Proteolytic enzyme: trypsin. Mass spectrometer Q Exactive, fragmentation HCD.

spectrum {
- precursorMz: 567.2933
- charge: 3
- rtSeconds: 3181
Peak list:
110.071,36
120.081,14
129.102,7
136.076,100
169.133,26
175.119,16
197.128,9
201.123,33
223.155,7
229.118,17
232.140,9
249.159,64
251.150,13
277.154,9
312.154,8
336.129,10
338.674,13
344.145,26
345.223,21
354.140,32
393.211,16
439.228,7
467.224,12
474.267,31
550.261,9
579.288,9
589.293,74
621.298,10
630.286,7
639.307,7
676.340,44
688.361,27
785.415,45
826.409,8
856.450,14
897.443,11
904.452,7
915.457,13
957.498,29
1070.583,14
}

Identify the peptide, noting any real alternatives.
YISEHLTAPVDELGR
Certainty: secure, 99%
Runners-up: none in contention

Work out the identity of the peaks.
  136.076 imm. Y
  589.293 y5
  249.159 a2
  785.415 y7
  110.071 imm. H
  201.123 internal IS
  354.140 internal SEH
  474.267 y4
  957.498 y9
  688.361 y6
  344.145 internal VDE
  169.133 internal PV-CO
  345.223 y3
  393.211 y7²⁺
  175.119 y1
  856.450 y8
  1070.583 y10
  251.150 internal HL
  915.457 b8
  467.224 internal ISEH
  897.443 b8-H2O
  336.129 internal SEH-H2O
  232.140 y2
  197.128 internal PV
  277.154 b2
  312.154 internal PVD
  826.409 b7-H2O
  223.155 internal HL-CO
  630.286 b5

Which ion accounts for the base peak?
Peak at m/z 136.076, assigned imm. Y: the immonium ion of tyrosine.

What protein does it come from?
T-complex protein 1 subunit alpha (CCT1, P12613), residues 134 to 148.